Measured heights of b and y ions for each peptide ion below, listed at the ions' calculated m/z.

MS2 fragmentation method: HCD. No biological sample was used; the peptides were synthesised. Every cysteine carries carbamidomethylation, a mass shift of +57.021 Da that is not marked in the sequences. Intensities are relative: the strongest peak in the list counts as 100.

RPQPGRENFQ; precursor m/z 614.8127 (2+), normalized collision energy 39
{1072.517, 100.0} (y9)
{975.464, 23.1} (y8)
{847.406, 94.9} (y7)
{821.438, 10.3} (b7)
{541.778, 38.5} (b9++)
{536.294, 12.8} (b5)
{468.244, 28.2} (b8++)
{411.222, 23.1} (b7++)
{382.220, 53.9} (b3)
{346.701, 17.9} (b6++)
{294.145, 25.6} (y2)
{254.161, 30.8} (b2)
{147.076, 89.7} (y1)

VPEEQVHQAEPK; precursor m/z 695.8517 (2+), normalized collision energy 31
{1194.575, 15.0} (y10)
{1147.538, 23.0} (b10)
{1065.532, 13.0} (y9)
{1018.495, 6.0} (b9)
{947.458, 5.0} (b8)
{936.490, 10.0} (y8)
{819.400, 4.0} (b7)
{808.431, 6.0} (y7)
{709.363, 21.0} (y6)
{682.341, 7.0} (b6)
{646.318, 100.0} (y11++)
{597.791, 9.0} (y10++)
{583.272, 10.0} (b5)
{574.273, 5.0} (b10++)
{572.304, 5.0} (y5)
{533.270, 3.0} (y9++)
{509.751, 4.0} (b9++)
{455.214, 5.0} (b4)
{444.245, 5.0} (y4)
{326.171, 6.0} (b3)
{244.166, 74.0} (y2)
{197.128, 8.0} (b2)
{147.113, 8.0} (y1)

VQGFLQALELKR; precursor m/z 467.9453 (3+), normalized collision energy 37
{1174.694, 2.0} (y10)
{1117.673, 4.0} (y9)
{970.604, 24.0} (y8)
{857.520, 64.0} (y7)
{729.462, 100.0} (y6)
{658.425, 51.0} (y5)
{587.851, 2.0} (y10++)
{559.340, 1.0} (y9++)
{545.341, 47.0} (y4)
{485.806, 7.0} (y8++)
{432.224, 4.0} (b4)
{429.264, 3.0} (y7++)
{416.298, 31.0} (y3)
{365.235, 5.0} (y6++)
{329.716, 5.0} (y5++)
{303.214, 11.0} (y2)
{285.156, 7.0} (b3)
{228.134, 18.0} (b2)
{208.653, 1.0} (y3++)
{175.119, 40.0} (y1)

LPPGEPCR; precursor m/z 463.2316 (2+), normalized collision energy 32
{812.372, 3.0} (y7)
{715.319, 100.0} (y6)
{618.266, 10.0} (y5)
{561.245, 2.0} (y4)
{432.202, 12.0} (y3)
{406.690, 72.0} (y7++)
{358.163, 27.0} (y6++)
{211.144, 11.0} (b2)
{175.119, 2.0} (y1)

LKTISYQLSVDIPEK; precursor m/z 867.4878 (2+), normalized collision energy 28
{1492.789, 36.0} (y13)
{1391.742, 15.0} (y12)
{1361.767, 29.0} (b12)
{1278.658, 42.0} (y11)
{1248.683, 28.0} (b11)
{1191.626, 19.0} (y10)
{1133.656, 4.0} (b10)
{1034.588, 2.0} (b9)
{1028.562, 14.0} (y9)
{947.556, 11.0} (b8)
{900.504, 16.0} (y8)
{834.472, 7.0} (b7)
{810.946, 18.0} (y14++)
{787.420, 18.0} (y7)
{706.413, 7.0} (b6)
{700.388, 4.0} (y6)
{601.319, 12.0} (y5)
{543.350, 4.0} (b5)
{486.292, 37.0} (y4)
{456.318, 6.0} (b4)
{373.208, 100.0} (y3)
{343.234, 18.0} (b3)
{276.155, 2.0} (y2)
{242.186, 29.0} (b2)
{147.113, 8.0} (y1)